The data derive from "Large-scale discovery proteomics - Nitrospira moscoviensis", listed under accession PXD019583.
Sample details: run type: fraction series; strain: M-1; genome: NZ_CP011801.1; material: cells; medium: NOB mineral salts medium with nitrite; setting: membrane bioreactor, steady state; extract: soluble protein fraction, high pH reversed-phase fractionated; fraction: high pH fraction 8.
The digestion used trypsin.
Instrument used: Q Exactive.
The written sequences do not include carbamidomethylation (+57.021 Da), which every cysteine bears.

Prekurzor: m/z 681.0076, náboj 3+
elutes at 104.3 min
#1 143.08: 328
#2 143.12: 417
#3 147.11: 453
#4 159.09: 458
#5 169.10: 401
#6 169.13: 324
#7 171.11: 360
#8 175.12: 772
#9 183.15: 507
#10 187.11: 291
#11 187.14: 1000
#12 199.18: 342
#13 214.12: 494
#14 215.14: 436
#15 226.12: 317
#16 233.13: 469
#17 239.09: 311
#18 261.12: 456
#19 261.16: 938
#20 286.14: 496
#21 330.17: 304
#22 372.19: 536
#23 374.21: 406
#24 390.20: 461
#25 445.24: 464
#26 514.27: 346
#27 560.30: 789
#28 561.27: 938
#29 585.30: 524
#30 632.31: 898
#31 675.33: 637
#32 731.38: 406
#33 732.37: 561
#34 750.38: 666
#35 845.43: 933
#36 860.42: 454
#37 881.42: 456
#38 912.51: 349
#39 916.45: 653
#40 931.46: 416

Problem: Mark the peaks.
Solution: 147.11 = y1+ | 233.13 = a2+ | 261.12 = b2+ | 261.16 = y2+ | 286.14 = internal-GLD | 372.19 = y3-H2O+ | 374.21 = b3+ | 390.20 = y3+ | 445.24 = b4+ | 560.30 = y5+ | 675.33 = y6+ | 732.37 = b7-H2O+ | 750.38 = b7+ | 845.43 = y8+ | 881.42 = b8+

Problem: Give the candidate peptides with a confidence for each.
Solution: PYLAFSAMLMAGLDGIENK
Confidence in the match: secure

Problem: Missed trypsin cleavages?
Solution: None were missed.

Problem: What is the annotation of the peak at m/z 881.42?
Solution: The m/z 881.42 peak is b8+, meaning the first 8 residues (PYLAFSAM), charge 1+.

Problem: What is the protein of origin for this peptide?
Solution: Glutamine synthetase (glnA, A0A0K2G9R8), residues 367 to 385.

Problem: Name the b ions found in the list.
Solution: b2, b3, b4, b7 and b8.